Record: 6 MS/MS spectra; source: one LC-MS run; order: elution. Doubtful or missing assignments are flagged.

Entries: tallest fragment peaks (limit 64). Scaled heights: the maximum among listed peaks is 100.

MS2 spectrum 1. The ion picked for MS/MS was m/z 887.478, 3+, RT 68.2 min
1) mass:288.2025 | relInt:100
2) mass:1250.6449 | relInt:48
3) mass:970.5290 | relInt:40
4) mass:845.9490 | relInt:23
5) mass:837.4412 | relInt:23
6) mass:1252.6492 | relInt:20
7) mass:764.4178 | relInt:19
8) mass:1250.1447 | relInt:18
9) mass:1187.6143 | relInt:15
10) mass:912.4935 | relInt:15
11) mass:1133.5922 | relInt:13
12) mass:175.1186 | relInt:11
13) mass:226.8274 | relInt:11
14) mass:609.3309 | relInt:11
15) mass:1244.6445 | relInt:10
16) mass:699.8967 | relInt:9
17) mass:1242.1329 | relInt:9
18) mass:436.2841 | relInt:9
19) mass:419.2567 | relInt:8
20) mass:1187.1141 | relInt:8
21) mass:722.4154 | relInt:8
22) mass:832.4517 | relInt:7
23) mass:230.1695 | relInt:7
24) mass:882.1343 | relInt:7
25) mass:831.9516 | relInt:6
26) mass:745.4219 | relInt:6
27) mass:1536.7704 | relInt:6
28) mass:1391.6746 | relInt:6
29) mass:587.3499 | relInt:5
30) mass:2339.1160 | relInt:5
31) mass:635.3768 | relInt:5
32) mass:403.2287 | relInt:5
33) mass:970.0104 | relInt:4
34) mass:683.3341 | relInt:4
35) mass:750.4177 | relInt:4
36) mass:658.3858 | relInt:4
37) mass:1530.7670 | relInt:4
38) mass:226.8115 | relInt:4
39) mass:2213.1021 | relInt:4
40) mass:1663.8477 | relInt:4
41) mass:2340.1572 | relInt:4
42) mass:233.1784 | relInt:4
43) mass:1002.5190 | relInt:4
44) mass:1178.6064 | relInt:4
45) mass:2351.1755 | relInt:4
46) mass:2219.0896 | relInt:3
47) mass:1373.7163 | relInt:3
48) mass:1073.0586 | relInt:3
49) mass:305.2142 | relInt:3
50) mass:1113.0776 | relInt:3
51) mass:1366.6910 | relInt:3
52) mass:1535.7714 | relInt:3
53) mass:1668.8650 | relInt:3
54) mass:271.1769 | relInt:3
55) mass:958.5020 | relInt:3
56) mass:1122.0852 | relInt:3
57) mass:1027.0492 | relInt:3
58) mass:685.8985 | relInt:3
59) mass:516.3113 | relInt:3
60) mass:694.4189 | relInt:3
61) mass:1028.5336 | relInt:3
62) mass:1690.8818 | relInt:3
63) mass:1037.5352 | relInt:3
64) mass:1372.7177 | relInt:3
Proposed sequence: (+304.21)-NW(+3.99)IDK(+304.21)EEYPQSAAIDLR
Certainty: probable, 90%
Other contenders: -
Monoisotopic mass: 2659.4103 Da
Annotation: 175.1186: y1 +R | 288.2025: y2 +L | 403.2287: y3 +D | 516.3113: y4 +I | 587.3499: y5 +A | 658.3858: y6 +A | 745.4219: y7 +S | 970.5290: y9 +PQ | 1133.5922: y10 +Y | 1391.6746: y12 +EE | 912.4935: y13²⁺ +K(+304.21) | 970.0104: y14²⁺ +D | 419.2567: b1 +(+304.21)-N | 609.3309: b2 +W(+3.99) | 722.4154: b3 +I | 837.4412: b4 +D | 635.3768: b5²⁺ +K(+304.21) | 699.8967: b6²⁺ +E | 764.4178: b7²⁺ +E | 1690.8818: b8 +Y | 845.9490: b8²⁺ | 958.5020: b10²⁺ +PQ | 1037.5352: b12²⁺ +SA | 1073.0586: b13²⁺ +A | 1187.1141: b15²⁺ +ID | 271.1769: y2-NH3 | 1113.0776: y16-NH3²⁺ | 1028.5336: b12-H2O²⁺ | 1178.6064: b15-NH3²⁺ | 694.4189: a3 | 305.2142: cleaved tag | 1187.6143: b15²⁺ M+1

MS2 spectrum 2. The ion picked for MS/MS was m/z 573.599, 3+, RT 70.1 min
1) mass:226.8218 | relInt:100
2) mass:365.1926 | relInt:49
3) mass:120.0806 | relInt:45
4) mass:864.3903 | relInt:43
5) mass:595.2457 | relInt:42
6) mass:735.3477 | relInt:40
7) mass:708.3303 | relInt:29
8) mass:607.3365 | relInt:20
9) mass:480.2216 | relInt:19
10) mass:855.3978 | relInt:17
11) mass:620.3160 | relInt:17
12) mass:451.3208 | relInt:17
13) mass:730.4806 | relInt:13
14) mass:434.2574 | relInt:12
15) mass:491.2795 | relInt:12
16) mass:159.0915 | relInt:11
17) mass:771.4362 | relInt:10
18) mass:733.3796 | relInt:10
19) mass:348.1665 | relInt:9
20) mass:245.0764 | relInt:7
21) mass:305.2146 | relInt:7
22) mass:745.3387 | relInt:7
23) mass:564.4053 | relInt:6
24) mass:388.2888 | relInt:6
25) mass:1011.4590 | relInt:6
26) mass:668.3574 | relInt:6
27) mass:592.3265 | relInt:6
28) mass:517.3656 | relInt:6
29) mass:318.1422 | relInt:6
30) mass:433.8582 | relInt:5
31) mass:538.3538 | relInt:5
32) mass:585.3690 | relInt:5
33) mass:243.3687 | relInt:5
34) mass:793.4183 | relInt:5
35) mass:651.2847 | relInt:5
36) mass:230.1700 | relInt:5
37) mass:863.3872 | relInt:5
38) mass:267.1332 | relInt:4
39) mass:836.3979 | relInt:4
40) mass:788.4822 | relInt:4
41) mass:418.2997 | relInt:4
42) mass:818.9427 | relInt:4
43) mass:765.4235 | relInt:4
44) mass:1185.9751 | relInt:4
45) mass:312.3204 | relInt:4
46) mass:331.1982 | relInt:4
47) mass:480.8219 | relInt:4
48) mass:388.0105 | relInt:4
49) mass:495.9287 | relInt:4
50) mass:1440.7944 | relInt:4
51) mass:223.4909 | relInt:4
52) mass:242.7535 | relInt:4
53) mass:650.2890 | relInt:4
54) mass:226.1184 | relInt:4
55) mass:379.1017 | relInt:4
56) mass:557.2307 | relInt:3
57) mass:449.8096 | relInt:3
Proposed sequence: (+304.21)-EGEDEFLDDW(+3.99)R
Certainty: probable, 90%
Other contenders: -
Monoisotopic mass: 1717.7756 Da
Annotation: 365.1926: y2 +W(+3.99)R | 480.2216: y3 +D | 595.2457: y4 +D | 708.3303: y5 +L | 855.3978: y6 +F | 434.2574: b1 +(+304.21)-E | 491.2795: b2 +G | 620.3160: b3 +E | 735.3477: b4 +D | 864.3903: b5 +E | 1011.4590: b6 +F | 348.1665: y2-NH3 | 592.3265: a3 | 836.3979: a5 | 245.0764: int. ED | 120.0806: immonium F | 159.0915: immonium W | 305.2146: cleaved tag

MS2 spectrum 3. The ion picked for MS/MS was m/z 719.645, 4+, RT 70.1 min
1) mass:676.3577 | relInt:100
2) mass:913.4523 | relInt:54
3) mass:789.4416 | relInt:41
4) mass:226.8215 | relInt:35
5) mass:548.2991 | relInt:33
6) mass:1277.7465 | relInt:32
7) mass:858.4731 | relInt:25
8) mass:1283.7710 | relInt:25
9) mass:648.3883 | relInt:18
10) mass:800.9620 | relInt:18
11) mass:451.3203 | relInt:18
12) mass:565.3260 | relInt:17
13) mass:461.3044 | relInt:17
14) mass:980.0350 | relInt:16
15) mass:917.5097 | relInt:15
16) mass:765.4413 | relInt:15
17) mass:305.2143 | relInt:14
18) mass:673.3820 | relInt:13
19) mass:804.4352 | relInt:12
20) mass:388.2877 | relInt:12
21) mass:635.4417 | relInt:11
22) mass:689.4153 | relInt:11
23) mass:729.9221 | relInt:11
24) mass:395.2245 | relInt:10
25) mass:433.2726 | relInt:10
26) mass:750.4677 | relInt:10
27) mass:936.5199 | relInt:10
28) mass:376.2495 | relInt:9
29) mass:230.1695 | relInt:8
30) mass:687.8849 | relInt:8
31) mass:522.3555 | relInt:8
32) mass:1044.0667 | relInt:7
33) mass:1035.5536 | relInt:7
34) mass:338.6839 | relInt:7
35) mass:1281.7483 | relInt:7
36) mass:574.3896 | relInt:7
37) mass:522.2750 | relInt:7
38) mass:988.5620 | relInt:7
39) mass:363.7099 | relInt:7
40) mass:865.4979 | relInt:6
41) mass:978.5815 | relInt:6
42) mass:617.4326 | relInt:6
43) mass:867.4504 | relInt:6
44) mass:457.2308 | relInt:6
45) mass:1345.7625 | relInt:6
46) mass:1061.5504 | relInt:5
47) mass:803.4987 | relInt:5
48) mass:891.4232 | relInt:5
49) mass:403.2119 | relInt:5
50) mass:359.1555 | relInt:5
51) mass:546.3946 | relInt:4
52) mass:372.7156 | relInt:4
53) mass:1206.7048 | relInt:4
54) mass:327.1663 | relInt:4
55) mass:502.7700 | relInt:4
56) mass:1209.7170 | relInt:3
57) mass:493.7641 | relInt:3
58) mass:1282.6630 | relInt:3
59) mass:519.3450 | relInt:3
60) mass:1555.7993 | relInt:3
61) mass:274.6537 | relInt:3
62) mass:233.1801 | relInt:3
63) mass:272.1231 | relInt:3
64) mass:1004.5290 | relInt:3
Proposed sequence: (+304.21)-AGDQIQSGVDAAIK(+304.21)PGNT(+27.99)LPMR
Certainty: likely, 80%
Other contenders: something else, unlikely, 20%
Annotation: 403.2119: y3 +PMR | 913.4523: y8 | 457.2308: y8²⁺ | 1345.7625: y9 +K(+304.21) | 673.3820: y9²⁺ | 729.9221: y10²⁺ +I | 765.4413: y11²⁺ +A | 800.9620: y12²⁺ +A | 858.4731: y13²⁺ +D | 936.5199: y15²⁺ +GV | 980.0350: y16²⁺ +S | 1044.0667: y17²⁺ +Q | 376.2495: b1 +(+304.21)-A | 433.2726: b2 +G | 548.2991: b3 +D | 676.3577: b4 +Q | 789.4416: b5 +I | 1004.5290: b7 +QS | 1061.5504: b8 +G | 1035.5536: y17-NH3²⁺ | 272.1231: int. GVD | 359.1555: int. SGVD | 546.3946: int. IK(+304.21) | 617.4326: int. AIK(+304.21) | 305.2143: cleaved tag

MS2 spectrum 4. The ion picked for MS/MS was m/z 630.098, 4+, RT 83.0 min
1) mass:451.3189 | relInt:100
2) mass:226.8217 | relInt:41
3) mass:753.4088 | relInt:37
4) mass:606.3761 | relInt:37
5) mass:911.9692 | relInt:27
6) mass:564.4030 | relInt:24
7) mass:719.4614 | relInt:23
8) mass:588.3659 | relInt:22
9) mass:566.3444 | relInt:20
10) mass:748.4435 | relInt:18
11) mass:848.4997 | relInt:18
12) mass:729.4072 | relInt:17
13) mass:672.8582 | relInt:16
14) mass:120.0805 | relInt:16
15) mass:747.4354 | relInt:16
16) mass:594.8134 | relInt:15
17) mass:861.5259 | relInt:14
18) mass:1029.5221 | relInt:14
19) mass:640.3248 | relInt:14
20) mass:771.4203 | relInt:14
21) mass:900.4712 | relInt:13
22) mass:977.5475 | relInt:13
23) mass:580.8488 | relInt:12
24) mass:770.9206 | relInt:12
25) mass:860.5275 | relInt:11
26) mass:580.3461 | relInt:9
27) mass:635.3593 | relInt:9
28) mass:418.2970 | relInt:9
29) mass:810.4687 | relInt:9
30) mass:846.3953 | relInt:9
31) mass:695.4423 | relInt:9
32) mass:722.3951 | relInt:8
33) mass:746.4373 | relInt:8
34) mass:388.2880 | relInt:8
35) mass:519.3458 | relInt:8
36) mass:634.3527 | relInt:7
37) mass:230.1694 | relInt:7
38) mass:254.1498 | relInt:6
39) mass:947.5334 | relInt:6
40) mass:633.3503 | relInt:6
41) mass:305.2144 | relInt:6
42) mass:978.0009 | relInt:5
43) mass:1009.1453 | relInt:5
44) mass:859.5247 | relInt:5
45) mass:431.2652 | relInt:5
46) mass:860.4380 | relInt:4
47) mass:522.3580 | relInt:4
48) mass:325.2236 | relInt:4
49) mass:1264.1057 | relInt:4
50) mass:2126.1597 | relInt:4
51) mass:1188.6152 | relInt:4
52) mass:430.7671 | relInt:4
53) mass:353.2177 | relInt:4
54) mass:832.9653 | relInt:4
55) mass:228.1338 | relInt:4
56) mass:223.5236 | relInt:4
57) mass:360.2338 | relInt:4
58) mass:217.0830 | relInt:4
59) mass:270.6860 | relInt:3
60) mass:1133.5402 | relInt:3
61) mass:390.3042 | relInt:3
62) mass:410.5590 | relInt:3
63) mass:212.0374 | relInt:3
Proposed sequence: (+304.21)-LTSIEEPVGVPSATDMIK(+304.21) and a sodium ion in place of a proton (+21.982 Da), position not fixed by the fragments
Certainty: probable, 90%
Other contenders: -
Annotation: 451.3189: y1 +K(+304.21) | 564.4030: y2 +I | 695.4423: y3 +M | 1188.6152: y8 | 594.8134: y8²⁺ | 672.8582: y10²⁺ +GV | 722.3951: y11²⁺ +V | 770.9206: y12²⁺ +P | 418.2970: b1 +(+304.21)-L | 519.3458: b2 +T | 606.3761: b3 +S | 719.4614: b4 +I | 848.4997: b5 +E | 977.5475: b6 +E | 588.3659: b3-H2O | 390.3042: a1 | 254.1498: int. PVG | 353.2177: int. PVGV | 305.2144: cleaved tag | 771.4203: y12²⁺ M+1

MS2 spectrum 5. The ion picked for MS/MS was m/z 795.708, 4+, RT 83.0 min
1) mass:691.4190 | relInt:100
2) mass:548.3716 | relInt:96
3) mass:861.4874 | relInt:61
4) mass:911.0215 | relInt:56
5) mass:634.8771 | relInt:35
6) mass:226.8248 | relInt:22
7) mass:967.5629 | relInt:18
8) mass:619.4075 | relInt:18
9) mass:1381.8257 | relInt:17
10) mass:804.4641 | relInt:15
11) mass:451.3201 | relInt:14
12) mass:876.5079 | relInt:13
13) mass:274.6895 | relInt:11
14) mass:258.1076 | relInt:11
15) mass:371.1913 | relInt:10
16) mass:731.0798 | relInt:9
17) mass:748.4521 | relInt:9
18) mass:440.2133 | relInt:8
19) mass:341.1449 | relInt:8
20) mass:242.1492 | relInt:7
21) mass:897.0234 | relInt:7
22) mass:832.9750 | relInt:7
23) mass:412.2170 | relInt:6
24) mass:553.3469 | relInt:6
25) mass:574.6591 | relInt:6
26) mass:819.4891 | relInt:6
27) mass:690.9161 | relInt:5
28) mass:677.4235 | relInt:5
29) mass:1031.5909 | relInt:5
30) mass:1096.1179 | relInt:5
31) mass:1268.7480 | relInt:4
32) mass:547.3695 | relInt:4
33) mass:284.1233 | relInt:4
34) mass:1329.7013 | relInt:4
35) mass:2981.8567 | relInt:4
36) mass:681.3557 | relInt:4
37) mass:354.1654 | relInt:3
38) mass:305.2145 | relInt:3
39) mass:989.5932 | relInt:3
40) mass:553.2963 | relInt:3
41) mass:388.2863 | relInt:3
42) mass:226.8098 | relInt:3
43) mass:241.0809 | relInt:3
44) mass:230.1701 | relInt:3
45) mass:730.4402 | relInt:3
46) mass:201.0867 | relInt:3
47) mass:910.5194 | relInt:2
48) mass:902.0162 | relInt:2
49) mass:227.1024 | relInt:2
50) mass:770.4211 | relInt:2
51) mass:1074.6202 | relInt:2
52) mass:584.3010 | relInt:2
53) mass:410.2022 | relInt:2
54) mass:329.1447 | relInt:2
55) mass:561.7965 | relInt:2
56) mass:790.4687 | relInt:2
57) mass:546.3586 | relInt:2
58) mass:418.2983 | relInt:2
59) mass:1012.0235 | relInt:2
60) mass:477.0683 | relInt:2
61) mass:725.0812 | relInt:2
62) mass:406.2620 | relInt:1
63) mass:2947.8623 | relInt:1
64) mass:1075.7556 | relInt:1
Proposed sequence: (+304.21)-TK(+304.21)D(-18.01)GIYLPEGGVIQEIGAEAPK(+304.21)
Certainty: likely, 80%
Other contenders: something else, unlikely, 20%
Annotation: 451.3201: y1 +K(+304.21) | 548.3716: y2 +P | 274.6895: y2²⁺ | 619.4075: y3 +A | 748.4521: y4 +E | 819.4891: y5 +A | 876.5079: y6 +G | 989.5932: y7 +I | 406.2620: b1 +(+304.21)-T | 553.3469: b5²⁺ | 1268.7480: b6 +Y | 634.8771: b6²⁺ | 1381.8257: b7 +L | 691.4190: b7²⁺ | 804.4641: b9²⁺ +PE | 832.9750: b10²⁺ +G | 861.4874: b11²⁺ +G | 911.0215: b12²⁺ +V | 967.5629: b13²⁺ +I | 1031.5909: b14²⁺ +Q | 1096.1179: b15²⁺ +E | 730.4402: y4-H2O | 902.0162: b12-H2O²⁺ | 201.0867: int. AE | 227.1024: int. PE | 242.1492: int. IQ | 258.1076: int. QE | 284.1233: int. PEG | 329.1447: int. GAEA | 341.1449: int. PEGG | 371.1913: int. IQE | 440.2133: int. PEGGV | 553.2963: int. PEGGVI | 305.2145: cleaved tag

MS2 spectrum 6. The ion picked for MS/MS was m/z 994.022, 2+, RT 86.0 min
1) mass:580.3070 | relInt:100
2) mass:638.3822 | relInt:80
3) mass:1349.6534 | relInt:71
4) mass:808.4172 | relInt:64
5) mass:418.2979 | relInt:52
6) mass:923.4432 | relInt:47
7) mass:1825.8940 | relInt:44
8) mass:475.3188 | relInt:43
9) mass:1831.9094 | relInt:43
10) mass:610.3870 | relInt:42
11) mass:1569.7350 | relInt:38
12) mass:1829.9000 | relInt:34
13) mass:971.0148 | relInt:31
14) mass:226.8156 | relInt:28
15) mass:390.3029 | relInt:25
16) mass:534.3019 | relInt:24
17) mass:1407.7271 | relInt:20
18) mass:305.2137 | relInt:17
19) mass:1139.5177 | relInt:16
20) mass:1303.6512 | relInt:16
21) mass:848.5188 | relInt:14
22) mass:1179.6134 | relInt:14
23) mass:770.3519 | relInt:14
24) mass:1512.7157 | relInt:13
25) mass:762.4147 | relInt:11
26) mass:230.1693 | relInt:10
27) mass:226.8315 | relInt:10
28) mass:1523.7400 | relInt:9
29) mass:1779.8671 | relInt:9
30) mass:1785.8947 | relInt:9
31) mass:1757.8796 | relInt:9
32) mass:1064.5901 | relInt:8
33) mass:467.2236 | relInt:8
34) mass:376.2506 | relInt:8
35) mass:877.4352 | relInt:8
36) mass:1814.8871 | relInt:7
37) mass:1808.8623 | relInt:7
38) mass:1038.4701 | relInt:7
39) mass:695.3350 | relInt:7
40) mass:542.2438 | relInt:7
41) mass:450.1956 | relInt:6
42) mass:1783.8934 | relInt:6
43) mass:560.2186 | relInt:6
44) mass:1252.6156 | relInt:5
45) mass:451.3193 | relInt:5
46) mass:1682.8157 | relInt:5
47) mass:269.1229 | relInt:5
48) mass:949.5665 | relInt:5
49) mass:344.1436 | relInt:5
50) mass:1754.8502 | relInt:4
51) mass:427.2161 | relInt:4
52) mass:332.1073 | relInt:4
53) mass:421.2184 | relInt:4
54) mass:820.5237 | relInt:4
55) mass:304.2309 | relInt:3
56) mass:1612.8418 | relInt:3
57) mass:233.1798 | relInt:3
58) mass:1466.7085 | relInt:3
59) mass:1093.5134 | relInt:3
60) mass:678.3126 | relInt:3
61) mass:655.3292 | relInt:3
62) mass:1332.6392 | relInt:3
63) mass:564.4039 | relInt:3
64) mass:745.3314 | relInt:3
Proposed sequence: (+304.21)-LGYPITDDLDIYT(+27.99)R
Certainty: probable, 85%
Other contenders: something else, unlikely, 15%
Monoisotopic mass: 1986.0271 Da
Annotation: 467.2236: y3 +YT(+27.99)R | 580.3070: y4 +I | 695.3350: y5 +D | 808.4172: y6 +L | 923.4432: y7 +D | 1038.4701: y8 +D | 1139.5177: y9 +T | 1349.6534: y11 +PI | 1512.7157: y12 +Y | 1569.7350: y13 +G | 418.2979: b1 +(+304.21)-L | 475.3188: b2 +G | 638.3822: b3 +Y | 848.5188: b5 +PI | 949.5665: b6 +T | 1064.5901: b7 +D | 1179.6134: b8 +D | 1407.7271: b10 +LD | 450.1956: y3-NH3 | 678.3126: y5-NH3 | 1332.6392: y11-NH3 | 390.3029: a1 | 610.3870: a3 | 820.5237: a5 | 332.1073: int. TDD | 344.1436: int. DDL | 427.2161: int. PITD | 542.2438: int. PITDD | 655.3292: int. PITDDL | 305.2137: cleaved tag

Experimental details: The peptides come from proteins digested with trypsin. Acquisition was done on Orbitrap Fusion Lumos.